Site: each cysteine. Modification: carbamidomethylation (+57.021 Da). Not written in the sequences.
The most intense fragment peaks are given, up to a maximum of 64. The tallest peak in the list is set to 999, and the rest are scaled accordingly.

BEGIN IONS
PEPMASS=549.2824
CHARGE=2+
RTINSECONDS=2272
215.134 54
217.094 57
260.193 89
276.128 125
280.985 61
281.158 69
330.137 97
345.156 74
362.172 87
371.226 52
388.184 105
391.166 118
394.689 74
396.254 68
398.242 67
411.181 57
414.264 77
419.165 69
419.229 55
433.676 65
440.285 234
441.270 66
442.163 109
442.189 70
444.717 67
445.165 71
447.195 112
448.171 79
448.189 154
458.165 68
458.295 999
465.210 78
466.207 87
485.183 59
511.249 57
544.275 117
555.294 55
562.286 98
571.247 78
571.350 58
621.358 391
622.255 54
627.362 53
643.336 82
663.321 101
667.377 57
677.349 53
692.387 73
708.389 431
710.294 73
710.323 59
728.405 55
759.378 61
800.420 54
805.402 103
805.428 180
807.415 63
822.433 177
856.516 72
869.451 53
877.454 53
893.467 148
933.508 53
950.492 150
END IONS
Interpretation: FGANSYPTLK, probability 0.99
Modified residues: none; Molecular formula: C51H76N12O15; Error: -4.6 ppm; Intensity explained: 44%; Backbone bonds with an ion: 7 of 9; From protein: Protein disulfide-isomerase (LOC113059830, A0A6P6LKY3); Position in protein: 87-96; Observed mass: 1096.550 Da; Order not fixed by the main ion series: P7-T8, L9-K10
Ion assignments:
458.30 → y4
708.39 → y6
621.36 → y5
440.29 → y4-H2O
822.43 → y7
950.49 → y9
893.47 → y8
805.40 → y7-NH3
330.14 → int(GANS)
260.19 → y2
362.17 → int(YPT)
441.27 → y4-NH3
622.26 → b6-H2O

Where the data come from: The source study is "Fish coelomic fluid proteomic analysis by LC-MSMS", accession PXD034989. For digestion, trypsin was used. MS used: timsTOF Pro.